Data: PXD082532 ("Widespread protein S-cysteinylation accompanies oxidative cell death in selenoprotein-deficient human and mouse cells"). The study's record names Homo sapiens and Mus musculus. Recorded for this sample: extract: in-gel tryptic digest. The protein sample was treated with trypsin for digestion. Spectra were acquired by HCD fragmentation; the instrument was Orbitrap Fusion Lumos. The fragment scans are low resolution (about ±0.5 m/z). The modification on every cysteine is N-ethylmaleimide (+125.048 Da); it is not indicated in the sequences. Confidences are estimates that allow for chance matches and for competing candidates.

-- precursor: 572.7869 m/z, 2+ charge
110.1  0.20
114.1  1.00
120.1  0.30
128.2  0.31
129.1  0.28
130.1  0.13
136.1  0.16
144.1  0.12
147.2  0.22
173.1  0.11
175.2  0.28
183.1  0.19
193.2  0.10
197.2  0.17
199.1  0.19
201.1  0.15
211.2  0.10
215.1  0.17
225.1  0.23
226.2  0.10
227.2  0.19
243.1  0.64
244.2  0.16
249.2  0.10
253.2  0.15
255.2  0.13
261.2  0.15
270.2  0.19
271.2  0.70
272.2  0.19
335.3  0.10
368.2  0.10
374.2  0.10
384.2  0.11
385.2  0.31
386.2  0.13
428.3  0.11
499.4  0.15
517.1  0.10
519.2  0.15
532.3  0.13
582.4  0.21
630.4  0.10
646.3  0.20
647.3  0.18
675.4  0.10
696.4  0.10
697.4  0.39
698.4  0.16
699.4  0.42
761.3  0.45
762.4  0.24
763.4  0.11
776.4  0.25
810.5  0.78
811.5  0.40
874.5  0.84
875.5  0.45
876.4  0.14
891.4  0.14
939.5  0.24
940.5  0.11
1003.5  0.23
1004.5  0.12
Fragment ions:
m/z 175.2: y1 +R
m/z 385.2: y3 +PL
m/z 532.3: y4 +M[Oxidation]
m/z 646.3: y5 +N
m/z 761.3: y6 +D
m/z 874.5: y7 +L
m/z 1003.5: y8 +E
m/z 271.2: b2 +[Acetyl]-VE
m/z 384.2: b3 +L
m/z 499.4: b4 +D
m/z 270.2: y2-H2O
m/z 368.2: y3-NH3
m/z 253.2: b2-H2O
m/z 114.1: a1
m/z 243.1: a2
m/z 762.4: y6 iso1
m/z 875.5: y7 iso1
m/z 1004.5: y8 iso1
Match: [Acetyl]-VELDNM[Oxidation]PLR
Confidence: high
Molecular formula: C48H81N13O17S
Calculated mass: 1143.5594 Da
Share of listed intensity explained: 42%
Backbone bonds with an ion: 7 of 8
Observed mass: 1143.559 Da